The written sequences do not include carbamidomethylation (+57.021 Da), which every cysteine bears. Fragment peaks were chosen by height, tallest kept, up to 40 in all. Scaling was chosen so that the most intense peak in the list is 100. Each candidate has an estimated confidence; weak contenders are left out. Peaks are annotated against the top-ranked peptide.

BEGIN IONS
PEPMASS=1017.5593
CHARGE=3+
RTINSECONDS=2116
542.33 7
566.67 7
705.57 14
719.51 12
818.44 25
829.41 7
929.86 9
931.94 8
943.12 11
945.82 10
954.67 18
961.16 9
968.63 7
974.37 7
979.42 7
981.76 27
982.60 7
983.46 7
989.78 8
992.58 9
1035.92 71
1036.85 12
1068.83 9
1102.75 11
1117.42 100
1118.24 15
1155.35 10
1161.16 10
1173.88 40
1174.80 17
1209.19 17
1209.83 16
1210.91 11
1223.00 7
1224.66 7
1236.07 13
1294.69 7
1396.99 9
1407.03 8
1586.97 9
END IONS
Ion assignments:
992.58: y8
1586.97: y14
929.86: y17^2 +TVA
1035.92: y19^2 +PD
1117.42: y20^2 +Y
1173.88: y21^2 +L
1209.19: y22^2 +A
705.57: b6
818.44: b7 +L
981.76: b8 +Y
1294.69: b11 +PDT
982.60: b8 M+1
Likeliest peptide: LVEEYALYPDTVAPLLASILQLQHGMR(+10.01)
Conf.: 0.90
Elemental formula: C133[13C]6H222N30[15N]4O40S; Matched intensity: 54%; Backbone bonds with an ion: 8 of 26; Species: Mus musculus

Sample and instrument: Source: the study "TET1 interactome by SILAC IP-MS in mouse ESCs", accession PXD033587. Sample source (organism): Mus musculus. The study asks whether TET1 has catalytic activity-independent functions at bivalent genes in mouse embryonic stem cells by mapping its protein interactome. FLAG-tagged TET1 immunoprecipitates were compared with empty-vector immunoprecipitates by SILAC, in two label-swapped biological replicates. Conditions of this sample: material: embryonic stem cells; silac mix: empty vector IP (light) vs Tet1 FLAG IP (heavy). Enzymatic digestion was performed using trypsin. Instrument = LTQ Orbitrap Velos; fragmentation = CID. Fragments were measured at unit resolution, so match them within 0.5 m/z.